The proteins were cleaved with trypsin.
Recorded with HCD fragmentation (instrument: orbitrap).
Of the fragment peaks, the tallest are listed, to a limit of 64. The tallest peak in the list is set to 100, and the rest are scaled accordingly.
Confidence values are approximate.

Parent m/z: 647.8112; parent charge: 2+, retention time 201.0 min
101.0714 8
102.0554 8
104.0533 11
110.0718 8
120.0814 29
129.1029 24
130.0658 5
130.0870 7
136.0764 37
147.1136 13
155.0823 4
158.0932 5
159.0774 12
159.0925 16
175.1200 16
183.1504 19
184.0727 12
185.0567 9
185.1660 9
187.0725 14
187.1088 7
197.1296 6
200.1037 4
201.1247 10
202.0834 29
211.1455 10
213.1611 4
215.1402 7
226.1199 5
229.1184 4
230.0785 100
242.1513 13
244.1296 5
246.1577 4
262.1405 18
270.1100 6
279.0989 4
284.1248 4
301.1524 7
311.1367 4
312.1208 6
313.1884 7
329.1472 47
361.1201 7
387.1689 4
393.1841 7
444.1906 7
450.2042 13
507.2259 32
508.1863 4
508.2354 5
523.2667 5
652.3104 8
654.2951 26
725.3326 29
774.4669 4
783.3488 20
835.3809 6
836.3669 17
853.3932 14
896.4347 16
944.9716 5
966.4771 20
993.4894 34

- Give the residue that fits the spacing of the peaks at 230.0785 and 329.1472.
  Delta = 99.0687; match: valine (V) (residue mass 99.0684).

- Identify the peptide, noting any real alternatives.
  1. NDVLQAFGGMDK	very high

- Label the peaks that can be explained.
  m/z 147.1136: y1+
m/z 262.1405: y2+
m/z 393.1841: y3+
m/z 450.2042: y4+
m/z 507.2259: y5+
m/z 654.2951: y6+
m/z 725.3326: y7+
m/z 853.3932: y8+
m/z 966.4771: y9+
m/z 230.0785: b2+
m/z 329.1472: b3+
m/z 129.1029: y1-H2O+
m/z 130.0870: y1-NH3+
m/z 244.1296: y2-H2O+
m/z 835.3809: y8-H2O+
m/z 836.3669: y8-NH3+
m/z 311.1367: b3-H2O+
m/z 312.1208: b3-NH3+
m/z 202.0834: a2+
m/z 301.1524: a3+
m/z 185.1660: VL-CO internal
m/z 200.1037: QA internal
m/z 213.1611: VL internal
m/z 242.1513: LQ internal
m/z 313.1884: LQA internal
m/z 361.1201: GGMD internal
m/z 101.0714: imm Q
m/z 104.0533: imm M
m/z 120.0814: imm F

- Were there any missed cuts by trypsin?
  No, none.

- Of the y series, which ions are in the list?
  y1, y2, y3, y4, y5, y6, y7, y8 and y9.